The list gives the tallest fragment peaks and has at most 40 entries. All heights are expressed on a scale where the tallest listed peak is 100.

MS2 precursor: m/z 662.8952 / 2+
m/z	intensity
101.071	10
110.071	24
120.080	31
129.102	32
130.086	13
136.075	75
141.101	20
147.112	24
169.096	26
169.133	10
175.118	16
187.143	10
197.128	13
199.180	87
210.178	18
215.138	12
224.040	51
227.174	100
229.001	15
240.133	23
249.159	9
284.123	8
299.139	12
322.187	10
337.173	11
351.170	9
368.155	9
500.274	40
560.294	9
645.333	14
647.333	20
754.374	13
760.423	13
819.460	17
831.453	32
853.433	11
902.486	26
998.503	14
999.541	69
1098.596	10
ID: LIVPAALSENAVK
Confidence in the match: high
Formula: C60H105N15O18 | Theoretical neutral mass: 1323.7762 Da | Measured neutral mass: 1323.776 Da | Order not shown by the fragments: S8-V12
Marked peaks:
101.071	10	n/a
110.071	24	n/a
120.080	31	n/a
129.102	32	y1-H2O
130.086	13	y1-NH3
136.075	75	n/a
141.101	20	int PA-CO
147.112	24	y1
169.096	26	int PA
169.133	10	int VP-CO
175.118	16	n/a
187.143	10	n/a
197.128	13	int VP
199.180	87	a2
210.178	18	n/a
215.138	12	n/a
224.040	51	n/a
227.174	100	b2
229.001	15	n/a
240.133	23	int PAA
249.159	9	n/a
284.123	8	n/a
299.139	12	n/a
322.187	10	n/a
337.173	11	n/a
351.170	9	n/a
368.155	9	n/a
500.274	40	y10²⁺
560.294	9	n/a
645.333	14	n/a
647.333	20	y6
754.374	13	n/a
760.423	13	y7
819.460	17	n/a
831.453	32	y8
853.433	11	n/a
902.486	26	y9
998.503	14	n/a
999.541	69	y10
1098.596	10	n/a

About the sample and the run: The enzyme used for digestion was trypsin. Instrument | Q Exactive HF.